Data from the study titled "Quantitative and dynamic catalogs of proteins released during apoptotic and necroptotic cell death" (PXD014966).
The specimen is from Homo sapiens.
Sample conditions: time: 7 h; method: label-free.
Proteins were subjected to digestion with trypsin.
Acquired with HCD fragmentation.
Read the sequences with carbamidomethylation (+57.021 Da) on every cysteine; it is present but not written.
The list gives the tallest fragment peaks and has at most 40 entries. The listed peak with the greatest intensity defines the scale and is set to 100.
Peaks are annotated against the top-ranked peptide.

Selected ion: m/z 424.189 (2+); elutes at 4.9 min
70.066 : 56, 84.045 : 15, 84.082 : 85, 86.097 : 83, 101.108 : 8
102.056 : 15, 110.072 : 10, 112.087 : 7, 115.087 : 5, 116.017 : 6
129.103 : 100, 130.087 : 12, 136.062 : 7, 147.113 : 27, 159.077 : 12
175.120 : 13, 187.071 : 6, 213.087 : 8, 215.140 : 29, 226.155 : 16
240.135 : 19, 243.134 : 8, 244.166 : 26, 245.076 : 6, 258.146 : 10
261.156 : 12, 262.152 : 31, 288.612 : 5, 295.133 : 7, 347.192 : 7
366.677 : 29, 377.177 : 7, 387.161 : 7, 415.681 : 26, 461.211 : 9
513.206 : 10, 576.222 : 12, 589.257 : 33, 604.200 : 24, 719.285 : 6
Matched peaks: y1-H2O = 129.103, Imm-K-NH3 = 84.082, Imm-P = 70.066, y6^2 = 366.677, y1 = 147.113, y2 = 244.166, parent-NH3^2 = 415.681, y2-H2O = 226.155, y1-NH3 = 130.087, y4 = 461.211, Imm-K = 101.108, Imm-R-NH3 = 112.087, b3 = 387.161
Candidate: DRDGCPK (0.98)
Calculated monoisotopic mass: 846.3654 Da; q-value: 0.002; Protein's organism: Homo sapiens; Precursor neutral mass: 846.363 Da